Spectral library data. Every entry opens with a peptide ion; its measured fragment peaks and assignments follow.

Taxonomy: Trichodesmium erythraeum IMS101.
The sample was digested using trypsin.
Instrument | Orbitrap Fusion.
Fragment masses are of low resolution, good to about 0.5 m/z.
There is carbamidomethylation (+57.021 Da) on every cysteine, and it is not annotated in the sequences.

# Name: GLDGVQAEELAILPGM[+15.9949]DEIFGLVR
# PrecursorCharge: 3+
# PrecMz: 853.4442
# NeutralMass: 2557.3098
Peak m/z,I (%),ion
154.99,7,
175.09,9,y1
229.16,4,
263.11,11,
274.15,6,y2
302.13,8,
320.07,6,
330.11,7,
340.14,4,
353.10,6,
357.20,5,
369.19,5,y3-H2O
397.21,5,
414.19,5,
417.09,11,
437.19,6,
440.15,4,
442.20,7,b5
443.26,6,
444.27,15,y4
454.20,5,
457.29,6,
458.21,7,
468.25,5,
471.18,5,
482.16,7,
514.21,5,
528.23,7,
540.28,4,
542.22,5,
546.18,6,
553.23,6,b6-NH3
554.19,5,
570.27,6,b6
571.25,6,
577.25,5,
591.34,27,y5
592.29,9,y5 isotope
593.27,22,
593.79,14,
596.28,4,
600.32,4,
614.33,6,
624.26,6,b7-NH3
625.27,50,y11++
625.75,24,
626.30,8,
641.24,7,b7
642.33,7,
659.28,7,
681.88,9,y12++
682.30,6,
683.42,5,
684.38,4,
704.47,23,y6
705.44,8,y6 isotope
727.33,5,
738.57,5,y13++
755.32,4,
768.36,4,
770.38,5,b8
775.09,4,
798.38,7,
799.39,6,
802.37,4,
803.46,6,
815.46,4,y7-H2O
833.44,25,y7
834.40,11,y7 isotope
842.41,5,
881.38,6,b9-H2O
899.44,12,b9
913.41,6,
922.46,5,
948.48,22,y8
949.50,10,y8 isotope
970.43,7,
980.65,5,
1012.46,10,b10
1031.49,9,
1065.49,8,b11-H2O
1066.43,7,
1083.51,20,b11
1084.43,11,b11 isotope
1088.51,27,
1089.50,13,
1096.52,5,
1152.51,19,y10
1153.46,9,y10 isotope
1168.52,5,
1185.56,100,y22-H2O++
1186.06,5,
1186.54,58,
1187.56,16,
1196.54,7,b12
1232.59,4,y11-NH3
1249.52,56,y11
1250.54,30,y11 isotope
1251.54,7,
1299.53,8,
Reliability: 0.99

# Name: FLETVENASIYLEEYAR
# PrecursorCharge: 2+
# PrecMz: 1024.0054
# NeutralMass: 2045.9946
Peak m/z,I (%),ion
136.15,6,Imm-Y
173.12,9,
175.15,17,y1
201.18,12,
213.12,22,
229.13,11,y2-NH3
231.13,10,
233.22,95,a2
234.15,16,
243.13,12,b2-H2O
246.13,7,y2
247.19,6,
261.16,61,b2
262.10,12,
266.15,6,
277.12,6,
287.18,6,
294.11,6,
312.14,16,
315.20,12,
326.18,20,
330.19,20,
344.17,14,
345.23,7,
348.15,6,
360.18,7,
372.20,7,b3-H2O
390.18,21,b3
391.22,8,
392.16,7,
409.23,27,y3
410.26,7,y3 isotope
414.17,6,
425.21,9,
443.20,9,
444.27,12,
445.20,11,
459.25,12,
473.26,35,b4-H2O
474.21,13,b4-H2O isotope
477.25,8,
491.27,17,b4
497.23,6,
498.23,6,
515.22,7,
517.17,6,
527.24,9,
535.24,7,
538.27,36,y4
539.25,17,y4 isotope
544.31,11,
545.28,11,
556.18,6,
562.28,7,a5
572.32,15,b5-H2O
573.28,9,
590.30,6,b5
627.31,9,
641.28,6,
644.25,6,
667.28,30,y5
668.30,13,y5 isotope
780.36,38,y6
781.33,19,y6 isotope
943.42,83,y7
944.45,48,y7 isotope
945.42,10,
1056.50,40,y8
1057.48,27,y8 isotope
1058.49,8,
1143.52,100,y9
1144.06,7,
1144.52,78,
1145.20,8,
1145.58,20,
1214.54,54,y10
1215.56,46,y10 isotope
1216.54,13,
1311.57,11,y11-NH3
1312.54,9,y11-NH3 isotope
1328.59,62,y11
1329.59,72,
1330.58,27,
1439.64,11,y12-H2O
1440.59,20,y12-NH3
1441.68,13,y12-NH3 isotope
1442.57,7,
1457.61,78,y12
1458.08,6,
1458.61,85,
1459.66,35,
1460.60,7,
1468.65,6,
1556.67,18,y13
1557.73,29,
1558.72,13,
1657.76,16,y14
1658.78,22,
1659.70,11,
1787.78,9,
Reliability: 0.99

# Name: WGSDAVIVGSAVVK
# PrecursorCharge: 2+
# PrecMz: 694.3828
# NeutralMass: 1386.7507
Peak m/z,I (%),ion
129.09,11,y1-H2O
130.22,37,
132.05,17,
147.14,17,y1
159.08,97,
170.03,14,
171.11,19,
173.10,13,
185.21,13,
187.11,13,
199.07,10,
201.16,11,
203.08,12,
226.10,11,b2-H2O
227.07,13,
228.15,12,
244.08,22,b2
246.21,25,y2
260.08,13,
270.11,10,
274.15,14,
284.14,20,
286.13,17,
287.20,22,
296.10,13,
298.11,10,
313.16,13,b3-H2O
314.10,16,
315.15,23,
331.09,26,b3
345.20,24,y3
369.20,11,
371.15,10,
373.16,14,
383.08,21,
384.21,15,
386.14,16,
400.15,11,
401.12,18,
410.21,14,
411.13,33,
412.14,17,
414.20,38,
415.18,10,
416.29,22,y4
428.16,30,b4-H2O
429.11,79,
430.18,30,
444.17,12,
446.13,14,b4
455.18,11,
471.19,15,
472.20,18,
481.26,12,
482.27,16,
498.26,13,
499.33,26,
500.17,36,
501.22,18,
503.29,13,y5
509.35,15,
513.27,16,
514.22,10,
517.29,23,b5
527.26,33,
543.27,14,y6-NH3
560.34,75,y6
561.31,24,y6 isotope
571.23,14,
572.23,12,
581.18,12,
585.32,16,
588.29,20,a6
598.27,19,b6-H2O
599.21,23,
602.27,35,
603.24,14,
613.30,11,
616.23,16,b6
625.34,11,
626.32,16,
641.36,11,y7-H2O
642.33,12,y7-NH3
659.38,63,y7
660.36,19,y7 isotope
674.23,11,
701.38,10,
711.42,10,
772.43,100,y8
773.47,35,y8 isotope
871.55,49,y9
872.51,15,y9 isotope
942.49,19,y10
943.65,14,y10 isotope
973.40,12,
1057.53,11,y11
1144.53,10,y12
1145.62,10,
1201.60,16,y13
1202.58,14,y13 isotope
Reliability: 0.99

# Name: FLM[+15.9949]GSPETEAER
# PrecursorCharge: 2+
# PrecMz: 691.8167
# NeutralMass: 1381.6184
Peak m/z,I (%),ion
137.84,9,
175.12,8,y1
180.17,6,
187.12,17,
195.12,7,
205.15,19,
233.20,19,a2
261.20,11,b2
352.21,6,
361.70,7,
375.20,8,y3
383.95,8,
385.17,6,
394.80,7,
396.11,6,
400.24,7,
402.20,8,
416.18,6,y7++
429.15,7,
430.67,8,
442.13,11,
446.10,6,
451.89,9,
454.32,8,
457.61,7,
465.25,9,b4
470.09,8,
470.72,8,
474.75,8,
488.19,11,y9++
490.39,8,
493.38,7,
503.18,9,
503.94,8,
508.74,8,
510.09,7,
512.09,17,
514.44,7,
522.05,17,
522.81,7,
524.75,6,
525.37,12,
527.52,8,
528.38,9,
529.20,7,
529.65,7,
540.99,7,
542.71,7,
544.18,8,
546.44,8,
553.27,10,
553.84,14,
557.06,8,
560.29,9,
561.72,8,y10++
562.42,7,
570.68,7,
572.60,12,
575.87,16,
579.41,11,
582.25,7,
584.08,7,
586.33,6,
592.28,7,
602.76,9,
604.06,7,
605.21,14,y5
609.22,10,
617.75,6,
650.16,13,
698.07,16,
698.56,6,
705.55,7,
731.17,8,
732.30,10,
733.02,14,
755.32,7,
759.85,7,
770.61,6,
776.69,6,
803.38,9,
804.24,7,
813.34,9,y7-H2O
814.28,7,
831.36,100,y7
831.85,16,
832.32,33,
833.33,9,
840.43,12,
902.46,15,
918.43,19,y8
975.41,62,y9
976.42,25,y9 isotope
978.36,6,
1028.43,7,
1058.44,31,
1059.41,10,
1117.46,8,
1122.35,10,y10
1357.57,6,
Reliability: 0.99

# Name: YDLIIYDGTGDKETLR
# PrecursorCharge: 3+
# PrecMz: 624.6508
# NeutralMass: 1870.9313
Peak m/z,I (%),ion
130.15,13,
136.07,100,Imm-Y
157.10,16,y1-H2O
159.08,19,
171.12,14,
175.15,23,y1
185.19,13,
187.14,15,
199.25,56,
200.13,24,
201.14,17,
215.10,14,
227.11,22,
228.11,14,
229.10,12,
233.10,32,
243.06,13,
249.12,27,
251.10,27,a2
274.15,14,
279.11,64,b2
280.09,14,
296.12,11,
312.13,18,
342.18,15,
346.17,18,
362.15,13,
389.19,22,y3
392.13,21,b3
393.07,23,
396.17,12,
397.21,12,
440.13,12,
456.05,12,
457.13,13,
457.67,13,
459.16,17,
460.22,22,y8++
461.88,14,
472.17,26,
488.73,31,y9++
489.22,30,
505.81,12,
511.94,15,
518.27,19,y4
535.04,11,
537.70,14,
542.77,12,
546.27,26,
546.74,33,y10++
571.27,18,
572.27,21,
575.15,14,
589.32,13,
591.27,22,
606.31,12,
608.37,12,
619.25,12,
619.71,15,
627.80,19,
628.24,44,y11++
628.69,16,
646.33,24,y5
647.35,15,
651.30,14,
668.24,14,
670.30,12,
675.35,12,
684.33,20,
684.82,43,y12++
685.33,13,
686.23,15,
704.36,16,
711.36,12,
727.37,11,
741.35,21,y13++
746.28,15,
754.39,13,
759.32,12,
761.39,24,y6
768.33,21,
775.18,11,
805.42,15,
814.39,17,
818.42,35,y7
819.38,18,y7 isotope
827.38,11,
839.30,18,
855.34,12,
906.47,16,
910.34,12,
976.45,44,y9
977.48,23,y9 isotope
978.49,14,
1091.53,49,y10
1092.46,39,y10 isotope
1093.43,16,
1254.54,42,y11
1255.49,30,y11 isotope
1256.53,17,
Reliability: 0.99